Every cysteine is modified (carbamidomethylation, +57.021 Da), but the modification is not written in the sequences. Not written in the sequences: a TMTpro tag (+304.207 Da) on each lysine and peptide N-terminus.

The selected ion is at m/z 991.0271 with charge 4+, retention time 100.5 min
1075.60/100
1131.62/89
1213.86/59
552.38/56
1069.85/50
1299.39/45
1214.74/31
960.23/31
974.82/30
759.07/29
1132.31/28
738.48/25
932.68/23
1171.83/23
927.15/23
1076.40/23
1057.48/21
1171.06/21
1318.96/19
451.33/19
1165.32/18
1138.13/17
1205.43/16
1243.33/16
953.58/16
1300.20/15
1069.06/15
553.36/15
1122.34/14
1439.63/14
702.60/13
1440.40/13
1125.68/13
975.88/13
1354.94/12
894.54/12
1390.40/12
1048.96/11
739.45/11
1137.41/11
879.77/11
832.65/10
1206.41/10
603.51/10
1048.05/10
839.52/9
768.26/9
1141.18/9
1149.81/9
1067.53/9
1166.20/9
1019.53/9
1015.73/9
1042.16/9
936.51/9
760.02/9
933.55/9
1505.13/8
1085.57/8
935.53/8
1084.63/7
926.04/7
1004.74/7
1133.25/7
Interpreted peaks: 451.33 is y1, 552.38 is y2, 553.36 is y2 isotope, 738.48 is y3, 739.45 is y3 isotope, 839.52 is y4, 935.53 is y5-H2O, 936.51 is y5-NH3, 953.58 is y5, 960.23 is b15-H2O^2, 1019.53 is b7, 1067.53 is y6-NH3, 1084.63 is y6, 1149.81 is y16^2, 1213.86 is b17^2, 1318.96 is b19^2, 1505.13 is b23^2
Candidate: NAATEDLWESLEN[+0.9840]ASGKPIAAVMNTWTK (medium); else N[+0.9840]AATEDLWESLENASGKPIAAVMNTWTK (very low)
Precursor neutral mass: 3960.079 Da

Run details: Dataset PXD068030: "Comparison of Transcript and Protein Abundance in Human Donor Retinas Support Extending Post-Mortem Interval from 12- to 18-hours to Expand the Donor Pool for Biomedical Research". In terms of species, the sample is from Homo sapiens. Recorded for this sample: material: retina (macular punch inferior to fovea); mixed in multiplex: post-mortem interval 12 h and 18 h, 7 donors; fraction: high pH fraction 32% acetonitrile. The proteins had been digested by trypsin. Spectra were acquired by CID fragmentation; the instrument was Orbitrap Eclipse. Low-resolution MS/MS; allow 0.5 m/z on fragment masses.